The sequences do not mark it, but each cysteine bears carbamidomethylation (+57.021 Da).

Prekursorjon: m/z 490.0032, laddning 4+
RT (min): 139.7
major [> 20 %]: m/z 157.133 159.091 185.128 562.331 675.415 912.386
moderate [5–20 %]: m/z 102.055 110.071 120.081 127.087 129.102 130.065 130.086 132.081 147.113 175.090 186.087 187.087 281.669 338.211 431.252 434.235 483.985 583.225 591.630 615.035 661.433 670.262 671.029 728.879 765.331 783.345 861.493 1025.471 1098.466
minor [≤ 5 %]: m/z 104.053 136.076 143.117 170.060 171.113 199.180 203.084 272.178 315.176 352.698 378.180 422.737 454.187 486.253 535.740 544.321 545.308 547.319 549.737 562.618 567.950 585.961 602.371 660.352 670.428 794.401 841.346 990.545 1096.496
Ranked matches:
#1 ALANMHESLEWLASRTK: confident, 99%
Calculated mass: 1955.9887 Da
Share of listed intensity explained: 68%
Bonds covered: 10 of 16
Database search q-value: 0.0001
Neutral mass: 1955.984 Da
Order not fixed by the main ion series: A1-L2, E7-L9, A13-T16
Peak labels: E immonium (102.055); M immonium (104.053); H immonium (110.071); y1-H2O (129.102); y1-NH3 (130.086); y1 (147.113); a2 (157.133); W immonium (159.091); b2 (185.128); int(AN) (186.087); y5++ (281.669); int(ASR) (315.176); y6++ (338.211); y7-NH3++ (422.737); y7++ (431.252); int(ANMH) (454.187); y12+++ (486.253); y5-H2O (544.321); y5-NH3 (545.308); y5 (562.331); y14+++ (567.950); y15+++ (591.630); y11++ (660.352); y6 (675.415); y12++ (728.879); y13++ (794.401); y7 (861.493); y8 (990.545)

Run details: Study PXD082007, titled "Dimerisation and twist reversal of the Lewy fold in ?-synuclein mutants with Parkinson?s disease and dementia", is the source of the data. This sample is of Homo sapiens origin. Sarkosyl-insoluble pellets dissolved in hexafluoroisopropanol, dried, reduced/alkylated in urea, digested with Lys-C then trypsin, desalted on C18/Poros R3 stage tips; label-free LC-MS/MS on Q Exactive Plus Orbitrap. Proteolytic enzyme: trypsin. Fragmentation mode: HCD.